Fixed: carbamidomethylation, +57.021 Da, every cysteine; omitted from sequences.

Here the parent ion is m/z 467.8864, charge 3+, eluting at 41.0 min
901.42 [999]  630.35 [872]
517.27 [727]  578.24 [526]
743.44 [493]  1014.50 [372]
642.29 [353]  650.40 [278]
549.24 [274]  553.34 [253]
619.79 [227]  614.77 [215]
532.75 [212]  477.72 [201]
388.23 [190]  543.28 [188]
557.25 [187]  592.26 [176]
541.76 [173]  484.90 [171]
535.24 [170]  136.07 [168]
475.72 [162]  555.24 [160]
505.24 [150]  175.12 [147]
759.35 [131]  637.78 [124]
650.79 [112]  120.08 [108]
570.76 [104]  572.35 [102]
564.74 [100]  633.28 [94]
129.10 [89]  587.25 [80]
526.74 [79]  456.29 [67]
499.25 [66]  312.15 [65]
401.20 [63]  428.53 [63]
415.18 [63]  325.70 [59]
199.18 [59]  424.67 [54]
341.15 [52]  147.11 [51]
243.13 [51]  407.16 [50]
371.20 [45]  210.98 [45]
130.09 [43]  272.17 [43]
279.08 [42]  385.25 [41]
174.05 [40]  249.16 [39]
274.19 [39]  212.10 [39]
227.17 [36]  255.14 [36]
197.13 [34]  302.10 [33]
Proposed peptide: KGAEDQNQNQNR (confidence 45%)
Precursor neutral mass: 1400.637 Da
Ions assigned: 120.08 (b3-H2O++), 175.12 (y1), 557.25 (b10++), 564.74 (y9-NH3++), 642.29 (y5-NH3), 901.42 (y7)

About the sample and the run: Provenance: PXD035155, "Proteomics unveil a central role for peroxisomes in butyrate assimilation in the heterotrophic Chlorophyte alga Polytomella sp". Sample: Polytomella sp. SAG 198.80. Experimental condition: strain: SAG 198.80; material: cells; medium: HAP medium with acetate (1 gC/L); time: exponential growth phase. Digestion enzyme: trypsin. The spectra were recorded on Q Exactive HF.